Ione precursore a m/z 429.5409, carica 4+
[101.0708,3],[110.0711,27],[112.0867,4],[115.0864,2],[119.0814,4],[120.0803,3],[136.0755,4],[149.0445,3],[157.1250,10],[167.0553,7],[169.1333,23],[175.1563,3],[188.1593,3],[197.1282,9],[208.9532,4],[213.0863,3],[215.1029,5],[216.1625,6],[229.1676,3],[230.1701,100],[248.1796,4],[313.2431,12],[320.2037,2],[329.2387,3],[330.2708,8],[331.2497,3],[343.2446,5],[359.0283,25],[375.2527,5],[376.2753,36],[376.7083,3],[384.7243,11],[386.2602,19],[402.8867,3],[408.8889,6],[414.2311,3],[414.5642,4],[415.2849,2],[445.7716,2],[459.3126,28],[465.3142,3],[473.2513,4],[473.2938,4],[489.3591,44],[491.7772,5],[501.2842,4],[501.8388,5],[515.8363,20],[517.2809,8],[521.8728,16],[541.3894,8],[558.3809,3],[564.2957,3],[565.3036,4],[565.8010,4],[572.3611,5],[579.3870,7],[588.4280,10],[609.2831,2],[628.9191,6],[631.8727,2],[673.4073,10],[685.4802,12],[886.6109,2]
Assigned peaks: y1 +K(tmt) at 376.2753, y2 +L at 489.3591, y3 +V at 588.4280, y4 +P at 685.4802, y4(2+) at 343.2446, y5(2+) +K(tmt) at 521.8728, y6(2+) +D at 579.3870, y7(2+) +V at 628.9191, b2 +TK(tmt) at 459.3126, b3 +V at 558.3809, b4 +D at 673.4073, b5(2+) +K(tmt) at 515.8363, K(tmt)VD internal at 572.3611, whole tag at 230.1701
Peptide candidates:
1. TK(tmt)VDK(tmt)PVLK(tmt), confident
Modified residues: a TMT 6/10/11-plex tag on K2, a TMT 6/10/11-plex tag on K5 and a TMT 6/10/11-plex tag on K9
Theoretical neutral mass: 1714.1325 Da
Precursor mass error: +1.1 ppm
Share of listed intensity explained: 50%
Backbone bonds with an ion: 7 of 8
Neutral mass: 1714.134 Da
Order not fixed by the main ion series: T1-K2

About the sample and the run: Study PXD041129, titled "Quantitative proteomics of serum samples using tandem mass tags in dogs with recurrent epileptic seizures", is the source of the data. Taxonomy: Canis lupus. Proteins were subjected to digestion with trypsin. The instrument used was Q Exactive.